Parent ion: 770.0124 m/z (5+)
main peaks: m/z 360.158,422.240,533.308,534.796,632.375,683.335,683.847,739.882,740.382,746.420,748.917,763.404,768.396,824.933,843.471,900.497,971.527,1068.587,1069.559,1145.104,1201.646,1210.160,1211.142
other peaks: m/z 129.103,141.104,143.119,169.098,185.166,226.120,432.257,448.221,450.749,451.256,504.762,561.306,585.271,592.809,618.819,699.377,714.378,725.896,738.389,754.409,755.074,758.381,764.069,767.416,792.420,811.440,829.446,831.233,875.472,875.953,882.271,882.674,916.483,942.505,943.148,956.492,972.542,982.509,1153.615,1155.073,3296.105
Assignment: GLSGKDAEHILDEIGITVNKNTIPFDPAGPNVTSGIR, 0.99
Modified residues: none | Monoisotopic mass: 3844.9959 Da | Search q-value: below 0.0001 | Measured neutral mass: 3845.026 Da | Stretches of unproven order: G1-E8, V18-N19, K20-T22, P24-D26, S34-R37
Peaks accounted for: 141.104 (int(PA-CO)); 143.119 (a2); 169.098 (int(PA)); 226.120 (int(PAG)); 360.158 (int(PFD)); 422.240 (y8++); 432.257 (y4); 448.221 (b9++); 450.749 (y9++); 504.762 (b10++); 533.308 (y5); 534.796 (y11++); 561.306 (b11++); 585.271 (int(PFDPAG)); 618.819 (b12++); 632.375 (y6); 683.335 (b13++); 714.378 (y14++); 739.882 (b14++); 740.382 (b14++ isotope); 746.420 (y7); 758.381 (b8); 768.396 (b15++); 824.933 (b16++); 843.471 (y8); 875.472 (b17++); 900.497 (y9); 916.483 (b18-NH3++); 942.505 (y18++); 971.527 (y10); 1068.587 (y11); 1145.104 (b22-NH3++); 1153.615 (b22++); 1201.646 (b23-NH3++); 1210.160 (b23++)

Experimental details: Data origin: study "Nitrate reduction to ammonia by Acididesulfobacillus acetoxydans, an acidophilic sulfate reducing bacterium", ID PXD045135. Taxonomy: Acididesulfobacillus acetoxydans. Recorded for this sample: strain: DSM 29876; material: cells; medium: anoxic basal medium with glycerol and yeast extract; time: mid-exponential phase; treatment: sulfate as electron acceptor (20 mM sulfate). Peptides were generated by digestion with trypsin. Instrument and fragmentation method: Orbitrap Exploris 480, HCD.